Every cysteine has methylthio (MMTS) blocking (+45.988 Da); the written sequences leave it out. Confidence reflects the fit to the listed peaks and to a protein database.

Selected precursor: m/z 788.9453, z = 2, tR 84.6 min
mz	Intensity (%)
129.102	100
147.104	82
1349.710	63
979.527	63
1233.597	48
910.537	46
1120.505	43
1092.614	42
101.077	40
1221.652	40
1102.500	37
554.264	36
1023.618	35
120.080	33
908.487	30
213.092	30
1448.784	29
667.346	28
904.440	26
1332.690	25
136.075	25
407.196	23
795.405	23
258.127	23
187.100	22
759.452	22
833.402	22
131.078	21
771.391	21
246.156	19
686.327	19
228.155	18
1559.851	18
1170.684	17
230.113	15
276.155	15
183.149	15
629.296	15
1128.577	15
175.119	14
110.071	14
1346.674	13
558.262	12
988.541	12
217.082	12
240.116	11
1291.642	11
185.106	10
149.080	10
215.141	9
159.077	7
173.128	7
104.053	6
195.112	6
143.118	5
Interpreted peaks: imm M = 104.053, imm F = 120.080, y1-H2O = 129.102, y2 = 276.155, y3 = 407.196, y4 = 554.264, y5 = 667.346, y6 = 795.405, y7 = 908.487, b8 = 910.537, y8 = 979.527, b9 = 1023.618, y9 = 1092.614, b10 = 1170.684, y10 = 1221.652, y11-NH3 = 1332.690, y11 = 1349.710, y12 = 1448.784
Top hit: KVQEIALQIFMEK (prob. 0.99)
Theoretical neutral mass: 1575.8695 Da
Matched intensity: 47%
Bond coverage: 11 of 12
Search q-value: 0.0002
Neutral mass: 1575.876 Da

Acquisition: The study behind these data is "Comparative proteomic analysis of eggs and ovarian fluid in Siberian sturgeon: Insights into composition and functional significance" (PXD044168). The sample was obtained from Acipenser baerii. enzyme=trypsin. The instrument in this experiment was Orbitrap Exploris 480.